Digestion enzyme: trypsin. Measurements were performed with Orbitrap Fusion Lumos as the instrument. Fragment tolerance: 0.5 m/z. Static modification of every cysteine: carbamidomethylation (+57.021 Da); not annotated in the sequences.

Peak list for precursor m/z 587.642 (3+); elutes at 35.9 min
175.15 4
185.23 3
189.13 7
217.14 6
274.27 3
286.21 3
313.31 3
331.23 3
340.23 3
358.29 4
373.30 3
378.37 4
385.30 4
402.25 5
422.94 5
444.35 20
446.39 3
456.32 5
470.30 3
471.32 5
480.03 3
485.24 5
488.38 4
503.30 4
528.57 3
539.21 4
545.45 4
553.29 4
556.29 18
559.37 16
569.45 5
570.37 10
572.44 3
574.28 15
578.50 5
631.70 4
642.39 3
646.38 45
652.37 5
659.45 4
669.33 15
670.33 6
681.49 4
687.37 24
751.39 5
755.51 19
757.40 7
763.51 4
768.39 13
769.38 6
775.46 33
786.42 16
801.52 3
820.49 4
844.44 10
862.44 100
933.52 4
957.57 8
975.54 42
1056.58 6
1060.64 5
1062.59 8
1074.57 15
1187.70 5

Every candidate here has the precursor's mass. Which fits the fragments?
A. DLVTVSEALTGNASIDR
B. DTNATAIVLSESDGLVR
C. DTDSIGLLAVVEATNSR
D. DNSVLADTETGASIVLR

Final answer: B, DTNATAIVLSESDGLVR.

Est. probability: 0.99
Fragment matches: 862.44 y8, 646.38 y6, 975.54 y9, 775.46 y7, 687.37 b7, 444.35 y4, 556.29 b6-H2O, 786.42 b8, 559.37 y5, 669.33 b7-H2O, 574.28 b6, 1074.57 y10, 768.39 b8-H2O, 844.44 y8-H2O, 957.57 y9-H2O, 757.40 y7-H2O, 189.13 a2, 1056.58 y10-H2O, 217.14 b2, 402.25 b4, 1187.70 y11, 503.30 b5, 488.38 y9++, 175.15 y1, 331.23 b3, 274.27 y2